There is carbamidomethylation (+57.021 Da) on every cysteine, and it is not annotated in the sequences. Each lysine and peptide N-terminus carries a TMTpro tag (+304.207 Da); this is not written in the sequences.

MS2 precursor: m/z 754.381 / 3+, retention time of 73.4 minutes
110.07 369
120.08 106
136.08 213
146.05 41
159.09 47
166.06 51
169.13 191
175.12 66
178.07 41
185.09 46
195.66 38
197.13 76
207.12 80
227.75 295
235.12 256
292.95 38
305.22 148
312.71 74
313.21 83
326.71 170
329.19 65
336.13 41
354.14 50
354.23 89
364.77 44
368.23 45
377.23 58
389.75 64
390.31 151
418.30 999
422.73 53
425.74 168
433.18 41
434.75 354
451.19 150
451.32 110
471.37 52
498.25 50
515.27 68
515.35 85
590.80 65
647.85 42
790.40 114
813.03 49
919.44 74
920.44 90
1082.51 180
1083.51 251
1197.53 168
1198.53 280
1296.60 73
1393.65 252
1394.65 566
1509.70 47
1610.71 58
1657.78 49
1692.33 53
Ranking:
1. IPHTDPVDYEFQWGPR | confident
Modified residues: only the fixed ones
Molecular formula: C99[13C]7H150N24[15N]2O29
Share of listed intensity explained: 64%
Bonds covered: 13 of 15
Protein: Non-structural maintenance of chromosomes element 3 homolog (NSMCE3, Q96MG7)
Protein positions: 238-253
Taxon: Homo sapiens
Precursor neutral mass: 2260.121 Da
Order not fixed by the main ion series: F11-Q12, G14-P15
Marked peaks: 418.30 b1; 110.07 immonium H; 434.75 b5^2; 235.12 PH internal; 1393.65 y11; 136.08 immonium Y; 169.13 PV-CO internal; 1082.51 y8; 326.71 b3^2; 425.74 b5-H2O^2; 1197.53 y9; 390.31 a1; 451.19 PHTD internal; 305.22 cleaved tag; 790.40 y6; 120.08 immonium F; 515.35 b2; 207.12 PH-CO internal; 197.13 PV internal; 919.44 y7; 1296.60 y10; 515.27 y4; 175.12 y1; 329.19 y3; 377.23 b4^2; 498.25 y4-NH3; 354.14 HTD internal; 159.09 immonium W; 368.23 b4-H2O^2; 336.13 HTD-H2O internal

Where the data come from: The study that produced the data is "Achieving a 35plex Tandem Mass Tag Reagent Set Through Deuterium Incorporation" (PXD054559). The analysed material came from Homo sapiens. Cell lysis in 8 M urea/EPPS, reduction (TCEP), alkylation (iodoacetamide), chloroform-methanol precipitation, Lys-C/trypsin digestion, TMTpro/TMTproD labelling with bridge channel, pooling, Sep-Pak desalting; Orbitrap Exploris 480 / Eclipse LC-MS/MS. Experimental condition: material: cells. The sample was digested using trypsin. MS2 fragmentation method: HCD.